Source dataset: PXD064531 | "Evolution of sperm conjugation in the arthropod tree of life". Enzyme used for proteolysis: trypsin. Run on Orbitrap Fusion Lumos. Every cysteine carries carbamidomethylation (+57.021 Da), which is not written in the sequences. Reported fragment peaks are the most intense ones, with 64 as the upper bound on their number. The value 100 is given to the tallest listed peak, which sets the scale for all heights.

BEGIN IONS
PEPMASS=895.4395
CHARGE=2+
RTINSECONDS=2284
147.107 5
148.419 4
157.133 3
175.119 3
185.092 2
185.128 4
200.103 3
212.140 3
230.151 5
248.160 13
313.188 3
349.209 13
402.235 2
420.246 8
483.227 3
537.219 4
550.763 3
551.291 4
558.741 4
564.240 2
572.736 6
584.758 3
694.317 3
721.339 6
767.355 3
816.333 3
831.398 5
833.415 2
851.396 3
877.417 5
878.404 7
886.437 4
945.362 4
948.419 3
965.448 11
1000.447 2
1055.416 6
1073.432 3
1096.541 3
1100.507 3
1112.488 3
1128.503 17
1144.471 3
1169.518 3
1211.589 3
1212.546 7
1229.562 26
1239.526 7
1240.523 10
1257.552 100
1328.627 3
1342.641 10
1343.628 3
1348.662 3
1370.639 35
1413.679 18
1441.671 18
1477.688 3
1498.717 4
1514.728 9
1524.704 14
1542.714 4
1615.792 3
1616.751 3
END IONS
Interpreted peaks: 157.133 a2, 185.128 b2, 200.103 AQ internal, 230.151 y2-H2O, 248.160 y2, 313.188 b3, 349.209 y3, 402.235 y4-H2O, 420.246 y4, 483.227 b8^2, 564.240 RDYE internal, 694.317 b6, 721.339 b12^2, 886.437 prec-H2O^2, 948.419 b8-NH3, 965.448 b8, 1100.507 a9, 1128.503 b9, 1211.589 y10, 1229.562 a10, 1239.526 b10-H2O, 1240.523 b10-NH3, 1257.552 b10, 1342.641 a11, 1348.662 y11, 1370.639 b11, 1413.679 a12, 1441.671 b12, 1477.688 y12, 1514.728 a13, 1524.704 b13-H2O, 1542.714 b13
ID: IAQEHDRDYELATTK
Est. probability: 0.99
Calculated monoisotopic mass: 1788.8642 Da
Precursor error: +0.1 ppm
Backbone bonds with an ion: 11 of 14
From protein: Phospholipase A2-like domain-containing protein (g.30743, A0A1B6FSI9)
Residues: 109-123